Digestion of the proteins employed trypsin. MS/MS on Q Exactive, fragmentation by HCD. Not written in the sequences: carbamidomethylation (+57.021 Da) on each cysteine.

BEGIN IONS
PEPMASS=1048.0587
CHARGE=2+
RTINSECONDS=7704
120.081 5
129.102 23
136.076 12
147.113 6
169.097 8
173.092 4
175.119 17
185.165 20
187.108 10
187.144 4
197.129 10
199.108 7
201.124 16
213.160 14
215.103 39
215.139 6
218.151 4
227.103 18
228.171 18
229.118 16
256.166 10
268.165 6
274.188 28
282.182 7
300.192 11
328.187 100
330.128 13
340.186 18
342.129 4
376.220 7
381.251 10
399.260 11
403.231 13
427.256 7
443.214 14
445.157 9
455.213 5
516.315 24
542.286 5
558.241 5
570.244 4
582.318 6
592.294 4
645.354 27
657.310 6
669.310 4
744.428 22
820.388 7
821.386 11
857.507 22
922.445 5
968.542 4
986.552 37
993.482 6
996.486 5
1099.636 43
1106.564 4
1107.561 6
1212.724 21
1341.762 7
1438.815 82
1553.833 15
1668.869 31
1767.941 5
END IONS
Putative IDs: {"VDLVDDPELLELVELEVR": "99%"}
Mods: none
Chemical formula: C93H155N21O33
Monoisotopic mass: 2094.1096 Da
Error: -3.2 ppm
Explained intensity: 78%
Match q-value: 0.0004
Observed mass: 2094.103 Da
Peak labels: y1 (175.119); LV-CO internal (185.165); a2 (187.108); PE-CO internal (199.108); DL-CO internal (201.124); LV internal (213.160); b2 (215.103); PE internal (227.103); DL internal (229.118); y2 (274.188); a3 (300.192); b3 (328.187); VDD internal (330.128); PEL internal (340.186); DPE internal (342.129); a4 (399.260); y3 (403.231); b4 (427.256); DLVD internal (443.214); DPEL internal (455.213); y4 (516.315); b5 (542.286); PELLE internal (582.318); y5 (645.354); b6 (657.310); y6 (744.428); y7 (857.507); y8-H2O (968.542); y8 (986.552); b9 (996.486); y9 (1099.636); y10 (1212.724); y11 (1341.762); y12 (1438.815); y13 (1553.833); y14 (1668.869); y15 (1767.941)